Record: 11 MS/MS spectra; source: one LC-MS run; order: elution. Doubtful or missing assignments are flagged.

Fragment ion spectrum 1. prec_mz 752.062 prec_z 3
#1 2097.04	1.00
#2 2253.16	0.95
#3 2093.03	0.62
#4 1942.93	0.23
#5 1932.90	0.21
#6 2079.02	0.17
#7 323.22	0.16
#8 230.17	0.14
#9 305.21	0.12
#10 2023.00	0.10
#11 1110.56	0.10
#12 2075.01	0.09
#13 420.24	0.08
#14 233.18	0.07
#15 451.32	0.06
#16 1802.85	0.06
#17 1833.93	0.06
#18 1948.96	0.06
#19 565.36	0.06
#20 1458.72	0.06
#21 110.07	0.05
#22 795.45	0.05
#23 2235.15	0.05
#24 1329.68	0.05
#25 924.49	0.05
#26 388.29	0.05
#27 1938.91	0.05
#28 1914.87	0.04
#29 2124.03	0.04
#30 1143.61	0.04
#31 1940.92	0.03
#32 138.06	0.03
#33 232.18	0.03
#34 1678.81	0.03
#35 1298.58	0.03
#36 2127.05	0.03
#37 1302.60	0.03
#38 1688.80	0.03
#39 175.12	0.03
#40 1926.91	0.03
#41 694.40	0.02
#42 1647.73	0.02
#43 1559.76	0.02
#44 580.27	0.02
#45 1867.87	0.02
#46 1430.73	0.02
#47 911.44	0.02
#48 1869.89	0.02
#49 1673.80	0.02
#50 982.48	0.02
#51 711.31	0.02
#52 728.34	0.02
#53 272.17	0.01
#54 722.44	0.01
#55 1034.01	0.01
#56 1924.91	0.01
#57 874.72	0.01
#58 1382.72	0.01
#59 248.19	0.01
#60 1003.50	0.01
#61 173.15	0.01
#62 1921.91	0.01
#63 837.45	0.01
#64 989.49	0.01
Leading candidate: [TMTpro]-DC[Carbamidomethyl]MK[TMTpro]GEETENK[TMTpro] isolated at M+1 (0.90)
Calculated mass: 2252.1599 Da | Bonds covered: 9 of 10
Interpreted peaks:
451.32	y1
565.36	y2
694.40	y3
795.45	y4
924.49	y5
1110.56	y7
837.45	y9²⁺
1833.93	y10
420.24	b1
580.27	b2
711.31	b3
1143.61	b4
1329.68	b6
1458.72	b7
1559.76	b8
1688.80	b9
1802.85	b10
1430.73	a7
2253.16	parent
305.21	whole tag

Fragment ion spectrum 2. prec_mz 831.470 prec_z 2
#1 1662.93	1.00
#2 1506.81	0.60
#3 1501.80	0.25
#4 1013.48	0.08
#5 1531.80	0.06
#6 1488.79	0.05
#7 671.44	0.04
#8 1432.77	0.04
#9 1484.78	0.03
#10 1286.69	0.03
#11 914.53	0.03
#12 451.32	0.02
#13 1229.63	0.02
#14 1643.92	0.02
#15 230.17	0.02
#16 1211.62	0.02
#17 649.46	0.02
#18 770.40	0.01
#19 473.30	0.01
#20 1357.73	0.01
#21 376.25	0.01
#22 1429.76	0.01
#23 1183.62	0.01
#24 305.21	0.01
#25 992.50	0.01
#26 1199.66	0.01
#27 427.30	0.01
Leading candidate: [TMTpro]-ASGVEGADVVK[TMTpro] plus a sodium ion in place of a proton (+21.982 Da), site not determined (0.40)
Interpreted peaks:
451.32	y1
649.46	y3
914.53	y6
1199.66	y9
1286.69	y10
376.25	b1
1013.48	b8
1211.62	b10
1183.62	a10
305.21	whole tag

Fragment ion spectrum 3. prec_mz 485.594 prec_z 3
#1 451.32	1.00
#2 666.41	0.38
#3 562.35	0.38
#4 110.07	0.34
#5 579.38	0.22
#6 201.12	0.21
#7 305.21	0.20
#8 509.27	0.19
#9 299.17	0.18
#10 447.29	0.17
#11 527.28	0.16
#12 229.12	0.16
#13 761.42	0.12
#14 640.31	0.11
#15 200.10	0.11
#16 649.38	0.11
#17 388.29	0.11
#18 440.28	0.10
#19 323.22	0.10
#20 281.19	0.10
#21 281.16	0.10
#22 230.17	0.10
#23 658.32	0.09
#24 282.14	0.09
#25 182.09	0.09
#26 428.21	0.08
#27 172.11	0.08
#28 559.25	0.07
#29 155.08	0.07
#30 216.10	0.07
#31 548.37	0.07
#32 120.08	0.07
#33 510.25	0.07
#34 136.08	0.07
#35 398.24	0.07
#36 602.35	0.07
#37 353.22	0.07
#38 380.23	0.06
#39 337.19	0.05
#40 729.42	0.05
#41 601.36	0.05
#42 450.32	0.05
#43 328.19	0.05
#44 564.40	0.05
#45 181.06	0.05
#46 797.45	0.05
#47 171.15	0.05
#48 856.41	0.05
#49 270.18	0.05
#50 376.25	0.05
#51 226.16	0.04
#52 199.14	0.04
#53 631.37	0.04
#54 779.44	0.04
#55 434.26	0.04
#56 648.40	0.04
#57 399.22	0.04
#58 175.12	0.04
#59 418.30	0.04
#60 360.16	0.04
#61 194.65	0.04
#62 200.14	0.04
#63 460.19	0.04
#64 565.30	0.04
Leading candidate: QAVVEMMSQK[TMTpro] (0.99)
Calculated mass: 1453.7594 Da | Bonds covered: 8 of 9 | Source protein: Prefoldin subunit 5 (Pfdn5, B5DFN4) | Organism: Rattus norvegicus
Interpreted peaks:
451.32	y1
226.16	y1²⁺
579.38	y2
666.41	y3
797.45	y4
200.10	b2
299.17	b3
398.24	b4
527.28	b5
658.32	b6
562.35	y2-NH3
648.40	y3-H2O
649.38	y3-NH3
779.44	y4-H2O
182.09	b2-H2O
281.16	b3-H2O
282.14	b3-NH3
380.23	b4-H2O
509.27	b5-H2O
510.25	b5-NH3
640.31	b6-H2O
172.11	a2
171.15	internal VV-CO
199.14	internal VV
201.12	internal VE-CO
216.10	internal SQ
229.12	internal VE
328.19	internal VVE
360.16	internal VEM
399.22	internal AVVE
305.21	whole tag

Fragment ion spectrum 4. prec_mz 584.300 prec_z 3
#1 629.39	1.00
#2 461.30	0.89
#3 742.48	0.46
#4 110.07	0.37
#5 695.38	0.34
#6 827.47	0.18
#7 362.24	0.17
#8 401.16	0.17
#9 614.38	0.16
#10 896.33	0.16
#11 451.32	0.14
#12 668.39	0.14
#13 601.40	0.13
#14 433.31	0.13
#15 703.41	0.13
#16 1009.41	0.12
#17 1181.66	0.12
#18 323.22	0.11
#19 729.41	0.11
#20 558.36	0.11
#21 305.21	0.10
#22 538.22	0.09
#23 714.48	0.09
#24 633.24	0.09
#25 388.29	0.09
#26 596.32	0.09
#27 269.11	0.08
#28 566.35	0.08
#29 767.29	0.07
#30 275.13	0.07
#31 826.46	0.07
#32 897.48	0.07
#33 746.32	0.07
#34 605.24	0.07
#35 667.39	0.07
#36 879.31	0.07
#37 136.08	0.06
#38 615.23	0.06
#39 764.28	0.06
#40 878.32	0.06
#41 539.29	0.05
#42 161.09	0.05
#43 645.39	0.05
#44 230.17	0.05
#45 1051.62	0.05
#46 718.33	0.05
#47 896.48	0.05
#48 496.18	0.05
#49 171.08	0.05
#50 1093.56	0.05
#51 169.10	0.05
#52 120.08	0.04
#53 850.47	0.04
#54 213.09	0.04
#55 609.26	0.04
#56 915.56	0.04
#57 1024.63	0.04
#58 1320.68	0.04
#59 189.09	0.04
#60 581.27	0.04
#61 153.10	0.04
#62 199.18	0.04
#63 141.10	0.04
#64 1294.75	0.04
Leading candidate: [TMTpro]-GVPALIENDHHMN (0.99)
Calculated mass: 1749.8793 Da | Bonds covered: 9 of 12 | Source protein: Glycogen debranching enzyme (Agl, A6HVA9) | Organism: Rattus norvegicus
Interpreted peaks:
401.16	y3
538.22	y4
767.29	y6
896.33	y7
1009.41	y8
362.24	b1
461.30	b2
558.36	b3
629.39	b4
742.48	b5
878.32	y7-H2O
879.31	y7-NH3
433.31	a2
601.40	a4
714.48	a5
141.10	internal PA-CO
169.10	internal PA
269.11	internal HM
275.13	internal HH
496.18	internal ENDH
110.07	imm(H)
305.21	whole tag

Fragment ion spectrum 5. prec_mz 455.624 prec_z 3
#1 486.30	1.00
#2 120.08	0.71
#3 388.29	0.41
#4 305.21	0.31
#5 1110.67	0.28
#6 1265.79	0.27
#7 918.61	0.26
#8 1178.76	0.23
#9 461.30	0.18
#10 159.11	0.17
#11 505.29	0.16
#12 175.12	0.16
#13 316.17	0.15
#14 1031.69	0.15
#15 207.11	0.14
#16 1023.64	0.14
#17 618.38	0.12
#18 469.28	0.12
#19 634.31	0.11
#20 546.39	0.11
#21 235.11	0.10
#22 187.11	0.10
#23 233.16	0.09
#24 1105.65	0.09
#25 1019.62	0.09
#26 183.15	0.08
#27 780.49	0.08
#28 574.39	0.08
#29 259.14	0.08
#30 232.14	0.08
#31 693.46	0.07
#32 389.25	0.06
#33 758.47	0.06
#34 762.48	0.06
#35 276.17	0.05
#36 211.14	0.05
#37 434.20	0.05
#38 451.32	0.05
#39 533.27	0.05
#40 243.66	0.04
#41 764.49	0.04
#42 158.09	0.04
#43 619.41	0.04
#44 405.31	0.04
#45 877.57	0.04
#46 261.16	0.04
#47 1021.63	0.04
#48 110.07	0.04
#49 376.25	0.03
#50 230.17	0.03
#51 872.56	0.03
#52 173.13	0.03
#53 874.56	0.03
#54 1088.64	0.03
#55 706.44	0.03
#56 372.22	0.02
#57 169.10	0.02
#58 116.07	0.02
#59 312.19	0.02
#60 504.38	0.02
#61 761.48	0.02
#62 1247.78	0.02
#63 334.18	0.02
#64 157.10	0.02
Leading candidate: VSFLK[TMTpro]PLTR (0.99)
Calculated mass: 1363.8512 Da | Bonds covered: 8 of 8 | Source protein: RCG59981 (Elfn2, A6HSL8) | Organism: Rattus norvegicus
Interpreted peaks:
175.12	y1
276.17	y2
389.25	y3
486.30	y4
243.66	y4²⁺
918.61	y5
1031.69	y6
1178.76	y7
1265.79	y8
187.11	b2
334.18	b3
158.09	y1-NH3
259.14	y2-NH3
372.22	y3-NH3
469.28	y4-NH3
1247.78	y8-H2O
169.10	b2-H2O
316.17	b3-H2O
159.11	a2
183.15	internal PL-CO
207.11	internal SF-CO
211.14	internal PL
233.16	internal FL-CO
235.11	internal SF
261.16	internal FL
312.19	internal PLT
546.39	internal LK[TMTpro]
693.46	internal FLK[TMTpro]
780.49	internal SFLK[TMTpro]
120.08	imm(F)
305.21	whole tag

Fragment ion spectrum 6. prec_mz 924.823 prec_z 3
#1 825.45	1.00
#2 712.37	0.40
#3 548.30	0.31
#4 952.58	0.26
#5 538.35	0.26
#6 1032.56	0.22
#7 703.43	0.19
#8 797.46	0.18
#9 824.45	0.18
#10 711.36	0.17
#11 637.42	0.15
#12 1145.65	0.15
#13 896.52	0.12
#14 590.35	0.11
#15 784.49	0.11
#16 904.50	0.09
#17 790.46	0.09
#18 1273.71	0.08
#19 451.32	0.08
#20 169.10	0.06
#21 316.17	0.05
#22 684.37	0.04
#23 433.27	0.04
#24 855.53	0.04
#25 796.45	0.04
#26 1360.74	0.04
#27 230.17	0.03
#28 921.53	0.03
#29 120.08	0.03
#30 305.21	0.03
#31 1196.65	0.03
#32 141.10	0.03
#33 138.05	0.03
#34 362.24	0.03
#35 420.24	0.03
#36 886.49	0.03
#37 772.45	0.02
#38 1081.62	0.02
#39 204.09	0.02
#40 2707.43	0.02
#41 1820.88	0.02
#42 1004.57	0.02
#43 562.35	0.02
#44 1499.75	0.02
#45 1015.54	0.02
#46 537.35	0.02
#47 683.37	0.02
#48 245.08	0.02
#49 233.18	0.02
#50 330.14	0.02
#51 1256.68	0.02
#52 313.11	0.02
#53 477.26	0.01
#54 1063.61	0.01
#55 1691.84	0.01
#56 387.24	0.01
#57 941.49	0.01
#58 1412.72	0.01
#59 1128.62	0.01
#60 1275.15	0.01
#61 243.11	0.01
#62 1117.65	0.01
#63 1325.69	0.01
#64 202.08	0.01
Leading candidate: [TMTpro]-N[Deamidated]GLLSNQLQSSEDEPAFVSK[TMTpro] (0.99)
Calculated mass: 2771.4474 Da | Bonds covered: 19 of 19 | Source protein: A-type voltage-gated potassium channel KCND2 (Kcnd2, Q63881) | Organism: Rattus norvegicus
Interpreted peaks:
451.32	y1
538.35	y2
637.42	y3
784.49	y4
855.53	y5
952.58	y6
1081.62	y7
1196.65	y8
1325.69	y9
1412.72	y10
1499.75	y11
420.24	b1
477.26	b2
590.35	b3
703.43	b4
790.46	b5
904.50	b6
1032.56	b7
1145.65	b8
1273.71	b9
1360.74	b10
1691.84	b13
1820.88	b14
1063.61	y7-H2O
772.45	b5-H2O
886.49	b6-H2O
1015.54	b7-NH3
1128.62	b8-NH3
1256.68	b9-NH3
562.35	a3
1004.57	a7
1117.65	a8
141.10	internal PA-CO
169.10	internal PA
202.08	internal SN
243.11	internal NQ
245.08	internal ED
316.17	internal PAF
330.14	internal SNQ
120.08	imm(F)
305.21	whole tag

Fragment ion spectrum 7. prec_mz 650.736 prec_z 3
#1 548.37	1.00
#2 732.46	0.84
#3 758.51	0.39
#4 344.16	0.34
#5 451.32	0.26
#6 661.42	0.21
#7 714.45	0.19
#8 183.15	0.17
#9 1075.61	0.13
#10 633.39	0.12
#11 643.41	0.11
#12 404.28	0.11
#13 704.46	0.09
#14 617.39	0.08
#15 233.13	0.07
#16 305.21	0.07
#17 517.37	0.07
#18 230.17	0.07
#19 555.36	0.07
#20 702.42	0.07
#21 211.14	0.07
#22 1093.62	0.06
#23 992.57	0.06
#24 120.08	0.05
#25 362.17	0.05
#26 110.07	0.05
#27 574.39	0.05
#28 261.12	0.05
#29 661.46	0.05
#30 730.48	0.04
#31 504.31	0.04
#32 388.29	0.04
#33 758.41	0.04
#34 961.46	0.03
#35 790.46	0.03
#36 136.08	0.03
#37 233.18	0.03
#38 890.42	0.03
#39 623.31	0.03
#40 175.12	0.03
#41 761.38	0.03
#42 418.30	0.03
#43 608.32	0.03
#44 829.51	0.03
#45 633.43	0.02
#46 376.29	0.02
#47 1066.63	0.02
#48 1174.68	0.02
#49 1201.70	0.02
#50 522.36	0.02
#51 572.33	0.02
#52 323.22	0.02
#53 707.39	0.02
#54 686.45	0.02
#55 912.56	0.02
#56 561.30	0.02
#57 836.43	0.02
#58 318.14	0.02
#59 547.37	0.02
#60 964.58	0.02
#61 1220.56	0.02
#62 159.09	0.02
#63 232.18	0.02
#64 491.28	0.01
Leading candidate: [TMTpro]-VLGSAPYTVPLPK[TMTpro] (0.99)
Calculated mass: 1949.1847 Da | Bonds covered: 12 of 12 | Source protein: MICOS complex subunit Mic60 (Immt, Q3KR86) | Organism: Rattus norvegicus
Interpreted peaks:
451.32	y1
548.37	y2
661.46	y3
758.51	y4
404.28	b1
517.37	b2
574.39	b3
661.42	b4
732.46	b5
829.51	b6
992.57	b7
1093.62	b8
1201.70	y8-NH3
643.41	b4-H2O
714.45	b5-H2O
1075.61	b8-H2O
1174.68	b9-H2O
376.29	a1
633.43	a4
704.46	a5
964.58	a7
183.15	internal PL-CO
211.14	internal PL
233.13	internal PY-CO
261.12	internal PY
344.16	internal PYT-H2O
362.17	internal PYT
136.08	imm(Y)
305.21	whole tag

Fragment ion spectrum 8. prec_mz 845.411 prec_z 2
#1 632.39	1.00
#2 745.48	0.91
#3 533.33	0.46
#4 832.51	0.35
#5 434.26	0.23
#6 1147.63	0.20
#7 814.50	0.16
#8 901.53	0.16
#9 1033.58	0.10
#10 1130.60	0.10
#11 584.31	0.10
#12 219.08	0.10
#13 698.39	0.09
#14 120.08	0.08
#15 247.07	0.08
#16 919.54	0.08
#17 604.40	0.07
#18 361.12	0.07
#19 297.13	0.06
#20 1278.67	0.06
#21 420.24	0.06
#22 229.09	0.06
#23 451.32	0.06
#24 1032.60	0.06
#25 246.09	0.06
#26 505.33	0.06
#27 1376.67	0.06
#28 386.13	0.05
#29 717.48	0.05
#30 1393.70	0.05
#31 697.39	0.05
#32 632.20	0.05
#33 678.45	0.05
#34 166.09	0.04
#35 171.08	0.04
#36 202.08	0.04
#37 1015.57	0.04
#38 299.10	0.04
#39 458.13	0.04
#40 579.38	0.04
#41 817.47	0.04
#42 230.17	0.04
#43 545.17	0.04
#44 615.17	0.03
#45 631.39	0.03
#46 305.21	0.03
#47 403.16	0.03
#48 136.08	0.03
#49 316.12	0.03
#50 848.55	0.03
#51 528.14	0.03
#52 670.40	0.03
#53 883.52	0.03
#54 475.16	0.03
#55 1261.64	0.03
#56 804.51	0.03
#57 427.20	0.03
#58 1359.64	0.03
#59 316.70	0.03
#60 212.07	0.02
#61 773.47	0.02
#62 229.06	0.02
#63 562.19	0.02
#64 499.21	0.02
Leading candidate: [TMTpro]-EVVLSSNNMDMF (0.99)
Calculated mass: 1688.8074 Da | Bonds covered: 11 of 11 | Source protein: Prolow-density lipoprotein receptor-related protein 1 (Lrp1, G3V928) | Organism: Rattus norvegicus
Interpreted peaks:
166.09	y1
297.13	y2
434.26	b1
533.33	b2
632.39	b3
745.48	b4
832.51	b5
919.54	b6
1033.58	b7
1147.63	b8
1278.67	b9
1393.70	b10
814.50	b5-H2O
901.53	b6-H2O
1015.57	b7-H2O
1130.60	b8-NH3
1261.64	b9-NH3
1376.67	b10-NH3
505.33	a2
604.40	a3
717.48	a4
804.51	a5
202.08	internal SN
219.08	internal MD-CO
229.09	internal NN
246.09	internal NM
247.07	internal MD
316.12	internal SNN
361.12	internal NMD
403.16	internal SSNN
475.16	internal NNMD
120.08	imm(F)
305.21	whole tag

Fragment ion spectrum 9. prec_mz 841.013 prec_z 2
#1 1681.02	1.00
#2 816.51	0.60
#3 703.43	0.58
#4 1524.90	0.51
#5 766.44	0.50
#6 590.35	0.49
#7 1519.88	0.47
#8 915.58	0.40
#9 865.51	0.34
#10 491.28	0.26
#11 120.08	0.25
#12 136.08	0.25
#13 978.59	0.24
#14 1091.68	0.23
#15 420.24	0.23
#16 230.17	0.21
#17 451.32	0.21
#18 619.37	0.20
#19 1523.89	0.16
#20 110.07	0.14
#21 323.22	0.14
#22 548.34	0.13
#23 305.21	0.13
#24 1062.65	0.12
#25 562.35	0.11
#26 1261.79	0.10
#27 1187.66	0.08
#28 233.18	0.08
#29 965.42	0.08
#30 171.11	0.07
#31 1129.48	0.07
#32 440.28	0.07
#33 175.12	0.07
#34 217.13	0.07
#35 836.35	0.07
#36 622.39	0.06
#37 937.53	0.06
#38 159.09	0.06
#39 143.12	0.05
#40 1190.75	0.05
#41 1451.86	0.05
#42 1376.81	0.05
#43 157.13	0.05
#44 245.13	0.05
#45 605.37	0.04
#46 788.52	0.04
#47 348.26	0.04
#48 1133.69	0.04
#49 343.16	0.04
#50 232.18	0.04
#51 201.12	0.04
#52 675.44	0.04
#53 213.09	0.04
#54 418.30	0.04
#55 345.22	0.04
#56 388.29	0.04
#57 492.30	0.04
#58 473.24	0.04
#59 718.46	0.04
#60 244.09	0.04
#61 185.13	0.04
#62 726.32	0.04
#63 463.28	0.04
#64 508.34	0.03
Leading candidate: [TMTpro]-DAVLLVFAN[Ammonia-loss]K[TMTpro] (0.90)
Calculated mass: 1680.0107 Da | Bonds covered: 9 of 9
Interpreted peaks:
451.32	y1
548.34	y2
619.37	y3
766.44	y4
865.51	y5
978.59	y6
1091.68	y7
1190.75	y8
1261.79	y9
420.24	b1
491.28	b2
590.35	b3
703.43	b4
816.51	b5
915.58	b6
1062.65	b7
1133.69	b8
463.28	a2
562.35	a3
675.44	a4
788.52	a5
1681.02	parent
143.12	internal AV-CO
171.11	internal AV
120.08	imm(F)
305.21	whole tag

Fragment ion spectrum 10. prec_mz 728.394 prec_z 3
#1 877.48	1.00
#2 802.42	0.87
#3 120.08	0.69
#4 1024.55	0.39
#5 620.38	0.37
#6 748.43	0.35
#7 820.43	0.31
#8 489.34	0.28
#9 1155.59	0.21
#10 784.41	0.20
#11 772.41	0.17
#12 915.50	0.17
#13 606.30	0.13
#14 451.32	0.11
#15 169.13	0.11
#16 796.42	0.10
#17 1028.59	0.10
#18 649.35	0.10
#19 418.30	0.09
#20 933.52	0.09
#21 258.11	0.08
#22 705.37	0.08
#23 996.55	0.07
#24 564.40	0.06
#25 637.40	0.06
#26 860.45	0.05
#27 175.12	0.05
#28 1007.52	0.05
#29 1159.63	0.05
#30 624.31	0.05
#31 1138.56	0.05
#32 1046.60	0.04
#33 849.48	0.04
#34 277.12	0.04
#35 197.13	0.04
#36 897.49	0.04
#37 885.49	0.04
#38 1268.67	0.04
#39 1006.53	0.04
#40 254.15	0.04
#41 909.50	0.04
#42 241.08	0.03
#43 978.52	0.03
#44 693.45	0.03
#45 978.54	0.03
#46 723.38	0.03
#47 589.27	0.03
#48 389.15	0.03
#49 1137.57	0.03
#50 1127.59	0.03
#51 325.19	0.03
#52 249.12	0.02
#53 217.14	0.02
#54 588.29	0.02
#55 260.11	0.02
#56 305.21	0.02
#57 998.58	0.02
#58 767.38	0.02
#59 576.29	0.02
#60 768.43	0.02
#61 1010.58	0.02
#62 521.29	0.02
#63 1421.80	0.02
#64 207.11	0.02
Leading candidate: no peptide assigned

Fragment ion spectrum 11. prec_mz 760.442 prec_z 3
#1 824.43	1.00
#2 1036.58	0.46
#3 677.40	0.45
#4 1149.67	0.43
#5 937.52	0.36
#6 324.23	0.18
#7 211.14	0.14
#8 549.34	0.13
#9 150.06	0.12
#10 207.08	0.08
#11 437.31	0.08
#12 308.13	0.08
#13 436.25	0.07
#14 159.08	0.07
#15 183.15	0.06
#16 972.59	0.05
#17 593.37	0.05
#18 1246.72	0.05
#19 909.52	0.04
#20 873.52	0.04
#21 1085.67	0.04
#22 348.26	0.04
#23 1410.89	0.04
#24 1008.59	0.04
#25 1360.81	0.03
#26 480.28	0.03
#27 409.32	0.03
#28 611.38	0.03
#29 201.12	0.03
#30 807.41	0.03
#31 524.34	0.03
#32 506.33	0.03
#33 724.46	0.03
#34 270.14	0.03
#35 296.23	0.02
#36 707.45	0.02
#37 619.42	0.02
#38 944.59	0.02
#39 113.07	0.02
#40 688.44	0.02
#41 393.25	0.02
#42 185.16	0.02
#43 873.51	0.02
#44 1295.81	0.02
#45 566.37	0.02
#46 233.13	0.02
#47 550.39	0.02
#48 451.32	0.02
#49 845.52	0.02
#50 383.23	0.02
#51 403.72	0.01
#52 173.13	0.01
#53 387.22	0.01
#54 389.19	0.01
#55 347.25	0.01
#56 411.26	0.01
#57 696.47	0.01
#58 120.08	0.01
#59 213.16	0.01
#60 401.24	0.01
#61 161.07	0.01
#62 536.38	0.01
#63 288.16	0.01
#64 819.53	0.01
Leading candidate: [TMTpro]-MLQM[Oxidation]LVLPLIISSLVTGM (0.99)
Calculated mass: 2278.3039 Da | Bonds covered: 11 of 17 | Source protein: Excitatory amino acid transporter 1 (Slc1a3, P24942) | Organism: Rattus norvegicus
Interpreted peaks:
150.06	y1
207.08	y2
308.13	y3
436.25	b1
549.34	b2
677.40	b3
824.43	b4
937.52	b5
1036.58	b6
1149.67	b7
1246.72	b8
389.19	y4-H2O
807.41	b4-NH3
873.52	b5-CH4SO
972.59	b6-CH4SO
1085.67	b7-CH4SO
1295.81	b9-CH4SO
909.52	a5
1008.59	a6
159.08	internal TG
173.13	internal IS-CO
183.15	internal LP-CO
185.16	internal LV-CO
201.12	internal IS
211.14	internal LP
213.16	internal LV
270.14	internal ISS-H2O
288.16	internal ISS
324.23	internal LPL
387.22	internal SSLV
401.24	internal IISS
437.31	internal LPLI
524.34	internal PLIIS
611.38	internal PLIISS

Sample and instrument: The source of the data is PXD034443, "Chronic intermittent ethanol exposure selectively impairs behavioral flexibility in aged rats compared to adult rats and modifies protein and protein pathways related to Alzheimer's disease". The biological source of the sample is Rattus norvegicus. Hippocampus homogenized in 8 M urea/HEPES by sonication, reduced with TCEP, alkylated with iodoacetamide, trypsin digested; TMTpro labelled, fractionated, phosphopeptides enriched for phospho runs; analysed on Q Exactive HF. Sample details: material: hippocampus; time: young adult (8 weeks old at start); tmt mix: ethanol gavage and water gavage rats; fraction: 20. Digestion of the proteins employed trypsin. The instrument was Q Exactive HF.